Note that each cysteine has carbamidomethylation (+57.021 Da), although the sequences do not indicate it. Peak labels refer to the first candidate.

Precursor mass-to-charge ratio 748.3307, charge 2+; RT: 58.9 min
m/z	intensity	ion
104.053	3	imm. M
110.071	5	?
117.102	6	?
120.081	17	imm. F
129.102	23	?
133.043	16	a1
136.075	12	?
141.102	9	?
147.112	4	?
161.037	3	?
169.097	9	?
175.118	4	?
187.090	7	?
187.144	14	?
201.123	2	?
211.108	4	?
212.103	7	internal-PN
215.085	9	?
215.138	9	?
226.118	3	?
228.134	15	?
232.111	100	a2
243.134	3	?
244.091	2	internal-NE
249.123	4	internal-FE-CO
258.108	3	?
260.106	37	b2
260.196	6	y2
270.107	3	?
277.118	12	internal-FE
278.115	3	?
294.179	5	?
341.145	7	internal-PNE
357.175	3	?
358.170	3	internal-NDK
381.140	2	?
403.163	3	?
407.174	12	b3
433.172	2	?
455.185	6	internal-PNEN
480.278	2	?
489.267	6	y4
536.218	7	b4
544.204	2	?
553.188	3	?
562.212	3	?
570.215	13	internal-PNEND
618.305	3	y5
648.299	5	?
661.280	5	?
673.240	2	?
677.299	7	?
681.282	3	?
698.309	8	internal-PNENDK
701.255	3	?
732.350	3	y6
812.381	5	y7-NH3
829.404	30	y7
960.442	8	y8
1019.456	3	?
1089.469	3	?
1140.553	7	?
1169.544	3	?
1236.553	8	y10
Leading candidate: CVFEMPNENDKL, probability 0.99
Mods: only the fixed ones; Elemental formula: C63H98N16O22S2; Theoretical neutral mass: 1494.6483 Da; Share of listed intensity explained: 60%; Bonds covered: 8 of 11; Taxon: Homo sapiens

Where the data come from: The sample was prepared from Homo sapiens. Experimental condition: clinical group: rheumatoid arthritis; material: CD14+ monocytes; treatment: tocilizumab; time: 4 months; method: LC-MS/MS Q Exactive. Frag. method: HCD.